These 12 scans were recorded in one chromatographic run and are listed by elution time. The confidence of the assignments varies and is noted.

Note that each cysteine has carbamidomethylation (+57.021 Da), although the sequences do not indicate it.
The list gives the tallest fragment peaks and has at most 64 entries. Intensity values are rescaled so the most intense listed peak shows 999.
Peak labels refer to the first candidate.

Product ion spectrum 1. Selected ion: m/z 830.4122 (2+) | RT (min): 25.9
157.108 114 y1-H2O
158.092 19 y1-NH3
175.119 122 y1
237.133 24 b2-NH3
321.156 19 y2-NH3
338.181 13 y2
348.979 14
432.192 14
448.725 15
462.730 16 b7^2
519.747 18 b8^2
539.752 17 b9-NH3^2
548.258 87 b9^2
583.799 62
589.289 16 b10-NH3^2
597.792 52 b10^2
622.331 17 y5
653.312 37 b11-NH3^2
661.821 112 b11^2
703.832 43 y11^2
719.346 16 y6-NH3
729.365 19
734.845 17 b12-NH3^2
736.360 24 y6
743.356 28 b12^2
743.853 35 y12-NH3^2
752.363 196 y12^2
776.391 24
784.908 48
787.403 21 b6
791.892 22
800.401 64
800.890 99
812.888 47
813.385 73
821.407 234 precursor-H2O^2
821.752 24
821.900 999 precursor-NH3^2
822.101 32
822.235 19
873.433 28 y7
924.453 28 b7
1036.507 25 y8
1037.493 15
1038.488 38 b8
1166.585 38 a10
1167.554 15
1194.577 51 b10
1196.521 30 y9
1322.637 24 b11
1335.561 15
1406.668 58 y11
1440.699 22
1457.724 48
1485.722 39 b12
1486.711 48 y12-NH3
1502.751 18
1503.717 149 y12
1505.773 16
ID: RPPLCYHNGVQYR
ID confidence: 99%
Molecular formula: C73H110N24O19S; Backbone bonds with an ion: 11 of 12; From protein: Thrombospondin-1 (THBS1, P07996); Residues whose order the peaks leave open: P3-L4

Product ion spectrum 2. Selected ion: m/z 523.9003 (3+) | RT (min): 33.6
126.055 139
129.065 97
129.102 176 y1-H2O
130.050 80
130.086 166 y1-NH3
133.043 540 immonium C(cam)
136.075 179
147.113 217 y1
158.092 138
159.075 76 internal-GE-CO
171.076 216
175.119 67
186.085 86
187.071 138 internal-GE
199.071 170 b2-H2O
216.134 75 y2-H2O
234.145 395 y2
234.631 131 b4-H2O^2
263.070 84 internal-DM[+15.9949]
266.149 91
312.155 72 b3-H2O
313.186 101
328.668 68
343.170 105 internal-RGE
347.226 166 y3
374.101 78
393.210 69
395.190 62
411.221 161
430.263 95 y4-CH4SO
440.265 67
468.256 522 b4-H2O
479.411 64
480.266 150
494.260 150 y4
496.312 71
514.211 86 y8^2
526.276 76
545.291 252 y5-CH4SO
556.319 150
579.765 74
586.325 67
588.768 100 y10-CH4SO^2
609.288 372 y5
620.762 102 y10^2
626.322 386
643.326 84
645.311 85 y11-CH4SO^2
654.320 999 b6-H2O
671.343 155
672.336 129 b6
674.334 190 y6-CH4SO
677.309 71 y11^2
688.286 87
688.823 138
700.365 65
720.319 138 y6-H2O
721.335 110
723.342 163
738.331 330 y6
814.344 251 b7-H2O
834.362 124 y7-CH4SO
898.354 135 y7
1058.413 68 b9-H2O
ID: ESLRGECEDM[+15.9949]LSK
ID confidence: 99%
Molecular formula: C61H104N18O26S2; Backbone bonds with an ion: 10 of 12; From protein: Multimerin-1 (MMRN1, Q13201); Residues whose order the peaks leave open: E1-S2, R4-G5

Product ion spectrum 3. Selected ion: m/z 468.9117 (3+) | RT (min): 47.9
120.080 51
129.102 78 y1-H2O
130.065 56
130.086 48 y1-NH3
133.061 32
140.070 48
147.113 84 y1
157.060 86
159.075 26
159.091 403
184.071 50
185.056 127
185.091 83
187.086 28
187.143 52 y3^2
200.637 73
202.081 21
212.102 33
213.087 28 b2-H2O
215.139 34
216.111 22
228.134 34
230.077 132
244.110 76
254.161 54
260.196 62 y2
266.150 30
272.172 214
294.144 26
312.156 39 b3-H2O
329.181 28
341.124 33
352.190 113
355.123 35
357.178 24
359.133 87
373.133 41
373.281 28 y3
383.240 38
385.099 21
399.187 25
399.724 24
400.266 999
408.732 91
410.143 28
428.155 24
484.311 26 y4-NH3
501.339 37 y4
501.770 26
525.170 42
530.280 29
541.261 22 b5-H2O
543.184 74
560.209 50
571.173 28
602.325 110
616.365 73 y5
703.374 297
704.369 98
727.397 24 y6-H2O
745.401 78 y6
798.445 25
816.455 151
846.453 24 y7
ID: ETVQTTEDQILK
ID confidence: 90%
Molecular formula: C59H101N15O24; Backbone bonds with an ion: 7 of 11; From protein: Vinculin (VCL, P18206); Residues whose order the peaks leave open: E1-T5
Probable second peptide in the scan: DNDGWLTSDPRK [z=3] - b2 (230.077) | y3 (400.266) | y5 (602.325) | y6 (703.374) | y7 (816.455)

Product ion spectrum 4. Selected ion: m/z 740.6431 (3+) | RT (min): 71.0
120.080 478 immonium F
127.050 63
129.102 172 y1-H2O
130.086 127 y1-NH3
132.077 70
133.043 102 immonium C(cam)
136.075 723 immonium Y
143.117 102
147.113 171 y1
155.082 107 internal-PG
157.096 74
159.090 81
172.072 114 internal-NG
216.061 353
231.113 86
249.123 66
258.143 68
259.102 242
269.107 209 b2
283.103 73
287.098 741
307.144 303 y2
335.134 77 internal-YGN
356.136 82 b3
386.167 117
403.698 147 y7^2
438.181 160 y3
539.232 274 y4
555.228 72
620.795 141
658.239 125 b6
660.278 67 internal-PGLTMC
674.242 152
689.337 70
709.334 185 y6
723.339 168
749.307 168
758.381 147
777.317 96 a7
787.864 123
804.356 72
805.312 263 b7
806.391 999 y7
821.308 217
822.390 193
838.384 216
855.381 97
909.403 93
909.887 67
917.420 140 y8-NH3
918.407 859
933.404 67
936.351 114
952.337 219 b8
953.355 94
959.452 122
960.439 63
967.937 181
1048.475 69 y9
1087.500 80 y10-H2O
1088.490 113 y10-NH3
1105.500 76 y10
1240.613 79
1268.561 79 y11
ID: MHSMNGFM[+15.9949]YGNQPGLTMCK
ID confidence: 60%
Other contenders: MHSM[+15.9949]NGFMYGNQPGLTMCK - 35%
Localization is not certain.
From protein: Ceruloplasmin (CP, P00450)

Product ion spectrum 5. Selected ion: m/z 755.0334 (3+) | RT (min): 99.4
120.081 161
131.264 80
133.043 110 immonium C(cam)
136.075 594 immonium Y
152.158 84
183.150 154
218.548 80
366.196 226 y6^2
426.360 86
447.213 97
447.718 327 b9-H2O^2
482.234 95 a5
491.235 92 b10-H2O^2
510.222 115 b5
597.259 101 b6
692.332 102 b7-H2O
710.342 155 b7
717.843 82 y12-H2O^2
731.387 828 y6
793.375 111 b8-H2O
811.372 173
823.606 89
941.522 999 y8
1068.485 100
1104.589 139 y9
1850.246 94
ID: HGDSISITTSCYPLPSICVR
ID confidence: 90%
Molecular formula: C96H155N27O32S2; Backbone bonds with an ion: 6 of 19; From protein: NAD kinase (NADK, O95544); Residues whose order the peaks leave open: H1-I5, T8-C11, P13-L14, P15-R20

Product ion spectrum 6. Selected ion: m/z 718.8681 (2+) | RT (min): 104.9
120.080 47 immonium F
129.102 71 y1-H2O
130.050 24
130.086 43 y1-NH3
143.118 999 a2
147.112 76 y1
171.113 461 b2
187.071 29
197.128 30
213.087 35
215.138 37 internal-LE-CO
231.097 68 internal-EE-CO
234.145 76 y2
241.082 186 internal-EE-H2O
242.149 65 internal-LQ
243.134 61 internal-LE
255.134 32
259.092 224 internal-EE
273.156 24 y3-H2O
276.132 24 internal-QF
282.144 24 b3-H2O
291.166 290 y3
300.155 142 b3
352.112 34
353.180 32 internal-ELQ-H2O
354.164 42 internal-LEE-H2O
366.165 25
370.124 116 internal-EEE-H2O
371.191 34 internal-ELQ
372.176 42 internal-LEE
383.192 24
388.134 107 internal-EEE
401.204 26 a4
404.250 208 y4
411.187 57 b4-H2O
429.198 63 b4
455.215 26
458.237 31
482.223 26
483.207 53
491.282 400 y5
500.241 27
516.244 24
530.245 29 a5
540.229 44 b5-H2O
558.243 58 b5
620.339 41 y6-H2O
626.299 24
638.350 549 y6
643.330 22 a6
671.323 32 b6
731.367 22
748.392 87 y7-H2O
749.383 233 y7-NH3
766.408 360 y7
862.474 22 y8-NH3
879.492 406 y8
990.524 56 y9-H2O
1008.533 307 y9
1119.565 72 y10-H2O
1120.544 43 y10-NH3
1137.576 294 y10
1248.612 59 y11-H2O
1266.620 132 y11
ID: GLEEELQFSLGSK
ID confidence: 99%
Molecular formula: C63H101N15O23; Backbone bonds with an ion: 11 of 12; Residues whose order the peaks leave open: G1-L2

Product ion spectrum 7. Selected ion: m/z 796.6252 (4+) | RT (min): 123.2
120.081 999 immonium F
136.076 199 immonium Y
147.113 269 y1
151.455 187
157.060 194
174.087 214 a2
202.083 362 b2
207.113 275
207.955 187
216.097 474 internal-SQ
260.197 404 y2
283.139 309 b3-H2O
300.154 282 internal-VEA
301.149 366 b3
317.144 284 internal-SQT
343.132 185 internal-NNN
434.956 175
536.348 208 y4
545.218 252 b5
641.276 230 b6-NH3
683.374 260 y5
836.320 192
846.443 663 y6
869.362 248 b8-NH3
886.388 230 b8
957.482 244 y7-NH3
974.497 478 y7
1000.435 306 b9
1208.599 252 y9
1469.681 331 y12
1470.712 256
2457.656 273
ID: NSVDELNNNVEAVSQTSSSSFQYM[+15.9949]YLLK
ID confidence: 90%
Molecular formula: C136H211N35O51S; Backbone bonds with an ion: 13 of 27; From protein: Fibrinogen beta chain (FGB, P02675); Residues whose order the peaks leave open: N1-S2, D4-E5, L6-N8, V10-T16, S20-F21, Y25-L26

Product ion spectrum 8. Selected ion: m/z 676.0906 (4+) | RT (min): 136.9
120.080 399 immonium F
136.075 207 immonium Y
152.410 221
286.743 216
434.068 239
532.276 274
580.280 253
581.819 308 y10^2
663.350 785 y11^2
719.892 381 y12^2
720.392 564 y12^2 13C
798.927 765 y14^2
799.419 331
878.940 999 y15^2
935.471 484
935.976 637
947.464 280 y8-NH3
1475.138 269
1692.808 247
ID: ENAEAAFVICGTLYVVYNTRPASR
ID confidence: 90%
Molecular formula: C119H185N33O37S; Backbone bonds with an ion: 5 of 23; From protein: Olfactomedin-like protein 3 (OLFML3, Q9NRN5); Residues whose order the peaks leave open: E1-I9, G11-T12, V15-R24

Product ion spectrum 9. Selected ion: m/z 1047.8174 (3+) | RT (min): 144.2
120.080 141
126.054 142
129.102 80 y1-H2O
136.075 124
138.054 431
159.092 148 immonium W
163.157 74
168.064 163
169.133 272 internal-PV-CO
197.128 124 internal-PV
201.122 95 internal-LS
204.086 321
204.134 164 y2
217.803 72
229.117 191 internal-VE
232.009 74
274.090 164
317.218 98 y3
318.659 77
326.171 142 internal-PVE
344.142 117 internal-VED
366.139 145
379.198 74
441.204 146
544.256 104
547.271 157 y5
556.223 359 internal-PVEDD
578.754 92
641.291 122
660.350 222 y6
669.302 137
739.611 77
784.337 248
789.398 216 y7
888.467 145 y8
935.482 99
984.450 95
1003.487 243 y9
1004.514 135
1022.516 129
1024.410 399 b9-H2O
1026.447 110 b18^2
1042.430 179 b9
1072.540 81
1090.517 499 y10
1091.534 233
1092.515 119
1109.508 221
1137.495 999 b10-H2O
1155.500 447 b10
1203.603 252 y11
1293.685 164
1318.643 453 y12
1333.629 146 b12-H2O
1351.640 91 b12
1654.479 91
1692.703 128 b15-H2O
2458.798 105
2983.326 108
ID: EPWDGRDGELPVEDDIDLSDVELDDLGK
ID confidence: 90%
Molecular formula: C134H205N33O54; Backbone bonds with an ion: 13 of 27; From protein: Protein disulfide-isomerase A6 (PDIA6, Q15084); Residues whose order the peaks leave open: E1-E9, P11-V12, E13-I16, G27-K28

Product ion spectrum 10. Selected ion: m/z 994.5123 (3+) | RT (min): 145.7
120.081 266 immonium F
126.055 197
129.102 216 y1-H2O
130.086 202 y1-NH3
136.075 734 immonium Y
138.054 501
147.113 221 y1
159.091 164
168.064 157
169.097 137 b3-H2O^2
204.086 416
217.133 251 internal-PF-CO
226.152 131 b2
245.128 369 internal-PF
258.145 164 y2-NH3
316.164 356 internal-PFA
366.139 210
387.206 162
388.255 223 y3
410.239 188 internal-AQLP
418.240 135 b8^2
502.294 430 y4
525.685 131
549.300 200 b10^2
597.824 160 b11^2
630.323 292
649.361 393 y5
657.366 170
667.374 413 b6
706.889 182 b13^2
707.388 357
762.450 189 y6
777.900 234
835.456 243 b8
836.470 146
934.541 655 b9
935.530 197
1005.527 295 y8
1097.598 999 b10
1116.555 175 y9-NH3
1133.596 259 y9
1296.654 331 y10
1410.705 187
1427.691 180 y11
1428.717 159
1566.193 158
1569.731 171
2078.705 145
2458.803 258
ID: KPEAQLPAVYPFAAAMYQNELFNLQK
ID confidence: 99%
Molecular formula: C139H209N33O38S; Backbone bonds with an ion: 16 of 25; From protein: Ras GTPase-activating-like protein IQGAP2 (IQGAP2, Q13576); Residues whose order the peaks leave open: K1-P2, E3-L6, P7-A8, F12-A13, N19-E20, L24-Q25

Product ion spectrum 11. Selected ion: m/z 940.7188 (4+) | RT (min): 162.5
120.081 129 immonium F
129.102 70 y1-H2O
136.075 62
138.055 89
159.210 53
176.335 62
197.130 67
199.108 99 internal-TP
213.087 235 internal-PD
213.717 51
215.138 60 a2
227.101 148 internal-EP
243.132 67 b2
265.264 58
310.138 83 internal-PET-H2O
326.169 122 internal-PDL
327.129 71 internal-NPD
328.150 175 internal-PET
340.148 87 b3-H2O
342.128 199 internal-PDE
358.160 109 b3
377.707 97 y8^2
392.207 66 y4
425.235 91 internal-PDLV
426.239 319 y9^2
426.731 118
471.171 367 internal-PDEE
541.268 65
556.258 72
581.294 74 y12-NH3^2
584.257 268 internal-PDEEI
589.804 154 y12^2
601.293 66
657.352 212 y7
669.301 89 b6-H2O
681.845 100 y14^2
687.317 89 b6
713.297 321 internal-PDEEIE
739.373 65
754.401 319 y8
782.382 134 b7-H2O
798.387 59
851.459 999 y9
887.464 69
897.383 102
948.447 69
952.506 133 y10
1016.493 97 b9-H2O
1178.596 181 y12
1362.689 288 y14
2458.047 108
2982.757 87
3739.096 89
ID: EIDLESIFSLNPDLVPDEEIEPSPETPPPPASSAK
ID confidence: 90%
Molecular formula: C167H259N37O61; Backbone bonds with an ion: 10 of 34; From protein: Kinesin-like protein KIF2A (KIF2A, O00139); Residues whose order the peaks leave open: E1-I2, L4-S6, I7-E21, P22-S23, P24-E25, P29-A31, S32-K35

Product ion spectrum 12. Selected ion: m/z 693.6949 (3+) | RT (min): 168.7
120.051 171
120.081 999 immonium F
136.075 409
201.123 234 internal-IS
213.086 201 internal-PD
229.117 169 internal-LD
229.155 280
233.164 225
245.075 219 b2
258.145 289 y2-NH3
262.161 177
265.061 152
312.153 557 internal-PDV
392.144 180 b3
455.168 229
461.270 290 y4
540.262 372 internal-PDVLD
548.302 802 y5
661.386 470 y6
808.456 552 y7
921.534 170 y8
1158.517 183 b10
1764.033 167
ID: EDFLNPDVLDIFISSVQK
ID confidence: 90%
Molecular formula: C95H147N21O31; Backbone bonds with an ion: 7 of 17; From protein: Heparanase (HPSE, Q9Y251); Residues whose order the peaks leave open: E1-D2, L4-D10, S15-K18

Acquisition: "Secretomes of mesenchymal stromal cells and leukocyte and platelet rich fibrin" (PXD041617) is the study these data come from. The sample derives from Homo sapiens. The study compares the secreted proteome of human bone marrow mesenchymal stromal cells with that of leukocyte- and platelet-rich fibrin, an established growth-factor therapy, in the context of wound healing and regeneration. Conditioned media from three donors per group were analysed by label-free quantitative proteomics, with an additional pooled sample per group. Sample details: material: L-PRF conditioned medium; extract: conditioned medium, 3 kDa ultrafiltration. The protease used was trypsin. Fragment spectra were generated by HCD and measured on LTQ Orbitrap Elite.